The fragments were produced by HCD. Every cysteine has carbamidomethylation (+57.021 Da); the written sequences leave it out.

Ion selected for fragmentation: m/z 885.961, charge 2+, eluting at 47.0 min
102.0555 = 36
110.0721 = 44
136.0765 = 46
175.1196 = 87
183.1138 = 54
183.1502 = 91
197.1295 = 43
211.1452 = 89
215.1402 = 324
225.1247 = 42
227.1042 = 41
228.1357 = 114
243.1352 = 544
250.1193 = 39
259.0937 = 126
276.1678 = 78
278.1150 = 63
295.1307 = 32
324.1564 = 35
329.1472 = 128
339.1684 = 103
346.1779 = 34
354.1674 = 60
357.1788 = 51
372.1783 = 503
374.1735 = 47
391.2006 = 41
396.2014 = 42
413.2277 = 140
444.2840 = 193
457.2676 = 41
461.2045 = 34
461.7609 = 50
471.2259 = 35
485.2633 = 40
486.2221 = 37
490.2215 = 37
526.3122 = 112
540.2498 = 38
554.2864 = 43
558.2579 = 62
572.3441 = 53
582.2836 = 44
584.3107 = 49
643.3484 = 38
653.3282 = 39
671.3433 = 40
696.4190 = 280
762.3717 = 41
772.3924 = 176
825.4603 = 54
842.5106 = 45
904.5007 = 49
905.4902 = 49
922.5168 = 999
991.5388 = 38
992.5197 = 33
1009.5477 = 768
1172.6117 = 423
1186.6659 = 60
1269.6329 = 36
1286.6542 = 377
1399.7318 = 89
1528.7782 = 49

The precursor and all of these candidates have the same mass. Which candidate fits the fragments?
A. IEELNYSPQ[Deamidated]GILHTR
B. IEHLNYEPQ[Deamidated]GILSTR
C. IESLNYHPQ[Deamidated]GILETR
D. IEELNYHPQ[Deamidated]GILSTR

A - IEELNYSPQ[Deamidated]GILHTR.

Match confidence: 99%
Fragment ions: 922.5168 = y8 | 1009.5477 = y9 | 243.1352 = b2 | 372.1783 = b3 | 1172.6117 = y10 | 1286.6542 = y11 | 215.1402 = a2 | 696.4190 = y6 | 413.2277 = y3 | 259.0937 = int(EE) | 228.1357 = int(LN) | 526.3122 = y4 | 339.1684 = int(ELN-18) | 1399.7318 = y12 | 175.1196 = y1 | 276.1678 = y2 | 278.1150 = int(NY) | 354.1674 = b3-18 | 825.4603 = y7 | 357.1788 = int(ELN) | 461.7609 = y8(2+) | 904.5007 = y8-18 | 1528.7782 = y13 | 905.4902 = y8-17 | 136.0765 = imm. Y | 110.0721 = imm. H | 582.2836 = b5-17 | 225.1247 = b2-18 | 396.2014 = y3-17 | 391.2006 = int(LNY) | 457.2676 = a4 | 227.1042 = int(PQ[Deamidated]) | 762.3717 = b6 | 485.2633 = b4 | 250.1193 = int(NY-28) | 991.5388 = y9-18 | 486.2221 = int(EELN) | 1269.6329 = y11-17 | 102.0555 = imm. E | 992.5197 = y9-17